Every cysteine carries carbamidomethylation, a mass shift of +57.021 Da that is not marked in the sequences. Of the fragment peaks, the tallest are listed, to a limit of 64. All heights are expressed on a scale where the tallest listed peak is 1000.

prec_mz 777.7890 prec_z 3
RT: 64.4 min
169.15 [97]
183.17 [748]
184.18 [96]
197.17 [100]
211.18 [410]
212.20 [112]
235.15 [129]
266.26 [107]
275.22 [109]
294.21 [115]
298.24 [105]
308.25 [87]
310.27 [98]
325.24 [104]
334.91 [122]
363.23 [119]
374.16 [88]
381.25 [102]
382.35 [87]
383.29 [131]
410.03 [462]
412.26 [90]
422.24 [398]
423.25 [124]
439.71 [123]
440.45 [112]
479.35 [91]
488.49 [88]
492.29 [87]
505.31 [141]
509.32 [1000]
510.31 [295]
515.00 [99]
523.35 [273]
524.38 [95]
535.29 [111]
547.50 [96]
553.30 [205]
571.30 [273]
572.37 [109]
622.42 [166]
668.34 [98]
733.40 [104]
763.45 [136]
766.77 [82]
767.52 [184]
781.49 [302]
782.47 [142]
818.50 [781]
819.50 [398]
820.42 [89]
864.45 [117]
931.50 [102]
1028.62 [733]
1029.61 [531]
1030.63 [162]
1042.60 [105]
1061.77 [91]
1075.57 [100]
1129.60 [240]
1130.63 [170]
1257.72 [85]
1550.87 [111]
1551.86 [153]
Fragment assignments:
m/z 275.22: y2 +QK
m/z 412.26: y3 +H
m/z 509.32: y4 +P
m/z 622.42: y5 +I
m/z 818.50: y7 +PV
m/z 410.03: y7++
m/z 931.50: y8 +L
m/z 1028.62: y9 +P
m/z 515.00: y9++
m/z 1129.60: y10 +T
m/z 1257.72: y11 +Q
m/z 1550.87: y14 +PPV
m/z 211.18: b2 +PI
m/z 308.25: b3 +P
m/z 781.49: b8
m/z 488.49: b10++ +PP
m/z 492.29: y4-NH3
m/z 763.45: b8-H2O
m/z 183.17: a2
m/z 510.31: y4 13C
m/z 782.47: b8 13C
m/z 819.50: y7 13C
m/z 1029.61: y9 13C
m/z 1130.63: y10 13C
Top candidate: PIPISTTAPPVQTPLPVIPHQK
Assignment confidence: 0.99
PTMs: none
Chemical formula: C109H179N27O29
Precursor error: +3.8 ppm
Source protein: LIM domain-binding protein 3 (LDB3, O75112)
Position in protein: 86-107
Protein's organism: Homo sapiens

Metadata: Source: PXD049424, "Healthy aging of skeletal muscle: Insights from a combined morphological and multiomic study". Organism of origin: Homo sapiens. Sample conditions: material: skeletal muscle biopsy; clinical group: healthy (no neuromuscular disorder); extract: whole tissue protein lysate, tryptic digest. Digestion was done with trypsin. The measurements used Orbitrap Fusion Lumos as the mass spectrometer and HCD for fragmentation. Fragments were measured at unit resolution, so match them within 0.5 m/z.